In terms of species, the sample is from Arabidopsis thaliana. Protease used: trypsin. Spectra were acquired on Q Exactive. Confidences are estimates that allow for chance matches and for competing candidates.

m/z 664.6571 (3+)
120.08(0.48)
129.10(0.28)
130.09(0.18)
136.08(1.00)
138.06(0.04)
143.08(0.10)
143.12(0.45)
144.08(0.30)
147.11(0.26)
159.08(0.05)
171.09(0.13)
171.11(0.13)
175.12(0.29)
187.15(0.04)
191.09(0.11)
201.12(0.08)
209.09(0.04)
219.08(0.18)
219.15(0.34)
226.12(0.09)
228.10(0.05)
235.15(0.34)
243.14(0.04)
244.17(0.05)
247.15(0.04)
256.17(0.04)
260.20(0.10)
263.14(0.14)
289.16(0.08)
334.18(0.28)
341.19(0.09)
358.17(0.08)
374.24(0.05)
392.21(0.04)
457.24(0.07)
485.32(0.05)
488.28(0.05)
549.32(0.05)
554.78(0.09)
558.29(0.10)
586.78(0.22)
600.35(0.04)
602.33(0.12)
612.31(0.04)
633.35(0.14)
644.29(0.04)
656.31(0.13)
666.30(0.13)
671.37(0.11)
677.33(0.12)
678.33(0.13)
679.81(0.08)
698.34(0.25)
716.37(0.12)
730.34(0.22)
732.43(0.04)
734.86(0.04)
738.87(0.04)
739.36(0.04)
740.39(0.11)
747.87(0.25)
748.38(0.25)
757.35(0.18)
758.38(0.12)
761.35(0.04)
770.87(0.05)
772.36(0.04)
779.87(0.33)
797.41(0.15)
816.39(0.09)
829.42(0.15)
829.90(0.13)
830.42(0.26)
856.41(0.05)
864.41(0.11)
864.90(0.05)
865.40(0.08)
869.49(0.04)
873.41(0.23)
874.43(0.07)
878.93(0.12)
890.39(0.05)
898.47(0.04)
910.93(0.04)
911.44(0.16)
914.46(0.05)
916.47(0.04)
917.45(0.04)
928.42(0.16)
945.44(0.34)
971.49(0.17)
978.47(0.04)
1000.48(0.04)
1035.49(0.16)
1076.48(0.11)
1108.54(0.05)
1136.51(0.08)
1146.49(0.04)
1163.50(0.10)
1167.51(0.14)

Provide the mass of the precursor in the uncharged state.
1990.949 Da. Working: subtract the proton mass 1.00728 from the m/z, then multiply by 3.

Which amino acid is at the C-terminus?
Lysine, symbol K.

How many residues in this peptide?
The peptide is 18 residues long.

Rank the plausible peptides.
#1 NKDVTLSASMDNNNNNIK | 99%

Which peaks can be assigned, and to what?
147.11,y1
260.20,y2
374.24,y3
488.28,y4
602.33,y5
716.37,y6
830.42,y7
945.44,y8
1076.48,y9
1163.50,y10
358.17,b3
457.24,b4
558.29,b5
671.37,b6
916.47,b9
129.10,y1-H2O
130.09,y1-NH3
928.42,y8-NH3
1146.49,y10-NH3
226.12,b2-NH3
740.39,b7-H2O
898.47,b9-H2O